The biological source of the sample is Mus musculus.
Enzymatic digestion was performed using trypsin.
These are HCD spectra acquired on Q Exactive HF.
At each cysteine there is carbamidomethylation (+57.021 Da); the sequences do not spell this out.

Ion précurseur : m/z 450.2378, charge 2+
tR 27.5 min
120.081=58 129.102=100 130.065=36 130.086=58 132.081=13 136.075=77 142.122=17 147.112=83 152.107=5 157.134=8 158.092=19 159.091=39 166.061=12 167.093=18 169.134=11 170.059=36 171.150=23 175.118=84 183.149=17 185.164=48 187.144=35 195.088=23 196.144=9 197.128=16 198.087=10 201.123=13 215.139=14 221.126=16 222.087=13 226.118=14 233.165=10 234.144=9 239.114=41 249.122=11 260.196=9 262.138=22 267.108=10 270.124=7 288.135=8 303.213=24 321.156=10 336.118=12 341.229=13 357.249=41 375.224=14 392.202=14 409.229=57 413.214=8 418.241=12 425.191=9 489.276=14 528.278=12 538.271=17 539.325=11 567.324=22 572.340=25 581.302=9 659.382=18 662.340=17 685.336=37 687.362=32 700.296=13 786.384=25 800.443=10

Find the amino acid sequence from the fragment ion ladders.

The precursor ion (m/z 450.2378, charge 2+) has a neutral mass of 898.461 Da.

y series, read from the C-terminus, starting from water plus a proton (19.018):
y1 175.118: +156.100 = R
y3 409.229: +234.111 = a gap consistent with A + Y, or F + S, or H + P
y4 538.271: +129.042 = E
y5 685.336: +147.065 = F
y6 786.384: +101.048 = T
From the final y ion to the whole peptide (MH+): 113.08 = L/I

The steps fix LTFE{234.111}R, where a mass stands for residues that they leave open. Mass does not tell L from I, so L stands for either.

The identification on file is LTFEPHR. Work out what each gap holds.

Gap 234.111 -> PH (234.112)
Its calculated mass is 898.466 Da, and the precursor gives 898.461.

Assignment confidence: 99%
Fragment annotation:
Imm-F	120.081
y1-NH3	158.092
y1	175.118
a2	187.144
b2-H2O	197.128
b2	215.139
y3-NH3	392.202
y3	409.229
y4	538.271
y5	685.336
y6	786.384
Likely co-fragmented peptide: VLDSGAPIK/2 at m/z 450.26, with y1 147.112, y2 260.196, y3 357.249, y6 572.340, y7 687.362, y8 800.443